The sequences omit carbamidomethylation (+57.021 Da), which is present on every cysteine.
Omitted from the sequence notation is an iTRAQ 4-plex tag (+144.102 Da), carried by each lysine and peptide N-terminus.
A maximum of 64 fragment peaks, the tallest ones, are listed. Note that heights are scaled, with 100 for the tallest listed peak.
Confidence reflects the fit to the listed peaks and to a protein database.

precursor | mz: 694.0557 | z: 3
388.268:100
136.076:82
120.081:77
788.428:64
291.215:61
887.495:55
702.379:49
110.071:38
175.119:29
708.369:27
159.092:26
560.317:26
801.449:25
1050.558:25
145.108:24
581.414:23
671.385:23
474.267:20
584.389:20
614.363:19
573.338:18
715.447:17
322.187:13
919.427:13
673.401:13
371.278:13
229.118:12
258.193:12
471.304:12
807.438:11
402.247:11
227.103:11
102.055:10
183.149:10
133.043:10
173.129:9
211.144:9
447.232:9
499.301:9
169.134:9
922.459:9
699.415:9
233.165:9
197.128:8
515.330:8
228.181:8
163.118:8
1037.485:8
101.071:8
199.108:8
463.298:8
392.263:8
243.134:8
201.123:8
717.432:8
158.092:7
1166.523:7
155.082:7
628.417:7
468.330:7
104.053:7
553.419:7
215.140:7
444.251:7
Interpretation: STGGILDVYVFLGPEPK
Estimated confidence: confident, 99%
Elemental formula: C92[13C]6H154N20[15N]2O27 | Monoisotopic mass: 2079.1496 Da | Precursor error: -2.1 ppm | Explained intensity: 52% | Bond coverage: 10 of 16 | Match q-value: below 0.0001 | Source protein: Lysosomal alpha-glucosidase (Gaa, P70699) | Protein positions: 332-348 | Protein's organism: Mus musculus | Order not shown by the fragments: S1-G4, V10-L12, P14-E15
Marked peaks: 102.055 (immonium E), 120.081 (immonium F), 136.076 (immonium Y), 145.108 (cleaved tag), 155.082 (GP internal), 199.108 (PE-28 internal), 201.123 (LD-28 internal), 227.103 (PE internal), 229.118 (LD internal), 291.215 (y1), 388.268 (y2), 447.232 (b4), 499.301 (y3-18), 560.317 (b5), 614.363 (y4), 671.385 (y5), 673.401 (b6), 788.428 (b7), 887.495 (b8), 1050.558 (b9)

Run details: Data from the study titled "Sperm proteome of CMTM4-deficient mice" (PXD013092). This sample is of Mus musculus origin. Sample conditions: material: sperm; itraq mix: Cmtm4 knockout and wild type. Proteolysis: trypsin. The mass spectrometer was Q Exactive.